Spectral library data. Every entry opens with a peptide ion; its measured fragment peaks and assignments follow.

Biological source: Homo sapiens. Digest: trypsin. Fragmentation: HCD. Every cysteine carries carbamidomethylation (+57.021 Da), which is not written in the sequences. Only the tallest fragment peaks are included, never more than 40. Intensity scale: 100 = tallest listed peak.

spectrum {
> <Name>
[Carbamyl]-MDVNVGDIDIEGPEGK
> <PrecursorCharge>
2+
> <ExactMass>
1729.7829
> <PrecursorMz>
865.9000
peak_mz	INTENSITY	Ion
1342.6489	31.4	y(13)
1228.5968	14.5	y(12)
1129.5348	100.0	y(11)
1072.5066	15.3	y(10)
1036.5071	11.9
957.4843	21.5	y(9)
938.5287	15.7
932.4624	15.4
844.4062	20.4	y(8)
817.3679	38.2
816.4030	16.7
815.9017	13.7
807.4021	14.8
729.3749	14.9	y(7)
695.3210	17.2
616.2920	31.8	y(6)
602.2598	31.6	b(5)
514.2518	12.3
503.1934	25.7	b(4)
487.2505	50.8	y(5)
438.2341	14.0
430.2296	20.9	y(4)
389.1481	62.4	b(3)
361.1536	41.5	a(3)
329.1455	29.4	internal DVN
290.0800	87.6	b(2)
264.1337	11.9
261.1553	16.1
254.1501	12.5
247.0742	13.5
224.1027	41.3
214.1190	18.4	internal VN
204.1340	22.9	y(2)
186.1235	13.0	y(2)-H2O
175.0534	43.3	b(1)
147.1126	11.8	y(1)
136.0756	13.0
129.1022	19.7	y(1)-H2O
120.0808	48.2
102.0552	14.8	E immonium
}
Match confidence: 99%

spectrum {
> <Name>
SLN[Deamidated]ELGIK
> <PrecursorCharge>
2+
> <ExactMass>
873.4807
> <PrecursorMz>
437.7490
peak_mz	INTENSITY	Ion
787.4593	3.8	y(7)
674.3739	82.2	y(6)
656.3597	2.3	y(6)-H2O
644.4393	7.7
614.4027	2.2
559.3471	9.7	y(5)
541.3414	2.5	y(5)-H2O
528.2704	2.4
501.3217	3.1
500.2715	2.6
474.3304	39.9
456.3181	6.3
430.3055	11.4	y(4)
415.1836	17.7	internal N[Deamidated]ELG
367.2351	2.5
361.2463	8.9
358.1619	4.8	internal LN[Deamidated]E
328.1502	2.8
317.2193	10.8	y(3)
260.1977	10.5	y(2)
245.0776	6.4	internal N[Deamidated]E
229.1188	1.9	internal LN[Deamidated]
215.1394	2.5
201.1242	14.6	b(2)
197.1290	1.9
175.1198	2.8
173.1291	100.0	a(2)
171.1135	8.5	internal LG
171.1015	2.5
150.1284	2.5
147.1133	10.6	y(1)
147.0660	2.4
143.1184	36.2	internal LG-CO
136.0762	2.0
130.0869	4.0	y(1)-NH3
129.1028	8.2	y(1)-H2O
129.0551	3.8
128.1074	2.7
120.0813	2.6
111.0448	2.1
}
Match confidence: 99%